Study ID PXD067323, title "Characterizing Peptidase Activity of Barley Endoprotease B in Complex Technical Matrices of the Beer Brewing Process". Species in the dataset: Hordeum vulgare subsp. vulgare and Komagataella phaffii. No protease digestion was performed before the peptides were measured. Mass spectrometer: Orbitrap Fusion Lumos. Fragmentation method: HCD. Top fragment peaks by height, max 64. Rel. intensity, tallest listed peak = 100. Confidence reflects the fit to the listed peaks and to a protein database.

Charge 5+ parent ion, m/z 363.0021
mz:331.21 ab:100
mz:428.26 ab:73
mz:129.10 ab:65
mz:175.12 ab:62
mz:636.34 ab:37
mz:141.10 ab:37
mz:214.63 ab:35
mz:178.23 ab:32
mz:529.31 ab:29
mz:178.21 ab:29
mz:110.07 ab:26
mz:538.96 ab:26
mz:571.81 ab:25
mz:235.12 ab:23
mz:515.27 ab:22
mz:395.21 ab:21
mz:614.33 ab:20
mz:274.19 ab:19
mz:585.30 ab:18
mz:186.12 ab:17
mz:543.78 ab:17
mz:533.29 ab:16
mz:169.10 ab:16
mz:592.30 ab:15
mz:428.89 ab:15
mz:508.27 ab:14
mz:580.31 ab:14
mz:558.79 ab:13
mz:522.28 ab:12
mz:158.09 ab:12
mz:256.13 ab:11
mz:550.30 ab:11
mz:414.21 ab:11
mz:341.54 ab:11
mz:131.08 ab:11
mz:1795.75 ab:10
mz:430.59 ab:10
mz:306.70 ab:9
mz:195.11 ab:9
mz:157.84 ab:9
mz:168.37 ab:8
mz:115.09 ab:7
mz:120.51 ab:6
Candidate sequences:
1. VPASGKEVKRDDTPGVR (99%)
Precursor error: +2.4 ppm | Backbone bonds with an ion: 10 of 16 | Taxon: Hordeum vulgare | Order taken from the database: V1-P2, S4-K6, K9-D12
Peak annotations:
mz:331.21 ab:100 y3
mz:428.26 ab:73 y4
mz:129.10 ab:65 ?
mz:175.12 ab:62 y1
mz:636.34 ab:37 y11^2+
mz:141.10 ab:37 internal PA-28
mz:214.63 ab:35 y4^2+
mz:178.23 ab:32 ?
mz:529.31 ab:29 y5
mz:178.21 ab:29 ?
mz:110.07 ab:26 ?
mz:538.96 ab:26 y15^3+
mz:571.81 ab:25 y10^2+
mz:235.12 ab:23 ?
mz:515.27 ab:22 y14^3+
mz:395.21 ab:21 ?
mz:614.33 ab:20 ?
mz:274.19 ab:19 y2
mz:585.30 ab:18 ?
mz:186.12 ab:17 internal GK
mz:543.78 ab:17 ?
mz:533.29 ab:16 ?
mz:169.10 ab:16 internal PA
mz:592.30 ab:15 ?
mz:428.89 ab:15 ?
mz:508.27 ab:14 ?
mz:580.31 ab:14 ?
mz:558.79 ab:13 ?
mz:522.28 ab:12 y9^2+
mz:158.09 ab:12 y1-17
mz:256.13 ab:11 internal PAS
mz:550.30 ab:11 ?
mz:414.21 ab:11 ?
mz:341.54 ab:11 ?
mz:131.08 ab:11 ?
mz:1795.75 ab:10 ?
mz:430.59 ab:10 ?
mz:306.70 ab:9 ?
mz:195.11 ab:9 ?
mz:157.84 ab:9 ?
mz:168.37 ab:8 ?
mz:115.09 ab:7 ?
mz:120.51 ab:6 ?